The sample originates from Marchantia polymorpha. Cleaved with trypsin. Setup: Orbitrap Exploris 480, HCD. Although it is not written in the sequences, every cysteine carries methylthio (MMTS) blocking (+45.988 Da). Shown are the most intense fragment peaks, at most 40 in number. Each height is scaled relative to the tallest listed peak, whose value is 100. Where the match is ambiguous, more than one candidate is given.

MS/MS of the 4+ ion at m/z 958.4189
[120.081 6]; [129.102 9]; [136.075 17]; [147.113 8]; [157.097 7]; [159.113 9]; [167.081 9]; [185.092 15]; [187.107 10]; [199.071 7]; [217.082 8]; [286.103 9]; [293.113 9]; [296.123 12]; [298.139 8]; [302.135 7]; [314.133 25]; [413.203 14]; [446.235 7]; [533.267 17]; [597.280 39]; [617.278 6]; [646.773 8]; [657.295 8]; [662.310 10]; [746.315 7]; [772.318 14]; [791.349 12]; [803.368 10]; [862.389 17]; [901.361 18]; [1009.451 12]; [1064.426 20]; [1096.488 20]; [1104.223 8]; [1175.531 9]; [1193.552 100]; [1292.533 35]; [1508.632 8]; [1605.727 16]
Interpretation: GNRVDDDEYEVSESVDVESTPSEVPSFAEESGAGNK (0.90)
Mass error: -2.5 ppm | Matched intensity: 94% | Bond coverage: 16 of 35 | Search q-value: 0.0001 | Precursor neutral mass: 3829.646 Da | Order taken from the database: G1-D6, E10-V11, S12-E13, S14-T20, P21-V24, G32-N35
Peak identities:
y12 1193.552
y12++ 597.280
b11 1292.533
internal PSE 314.133
b9 1064.426
y11 1096.488
b8 901.361
y9 862.389
y6 533.267
Imm-Y 136.075
y16 1605.727
internal PS 185.092
internal PSEV 413.203
b7 772.318
y8 791.349
y10 1009.451
internal PSE-H2O 296.123
y7 662.310
y16++ 803.368
internal VS 187.107
internal PS-H2O 167.081
y1-H2O 129.102
internal VS-CO 159.113
internal EY 293.113
y12-H2O 1175.531
b6 657.295
b13 1508.632
b11++ 646.773
y1 147.113
internal SE 217.082
y5 446.235
internal SVD 302.135
internal SE-H2O 199.071
internal PS-CO 157.097
Imm-F 120.081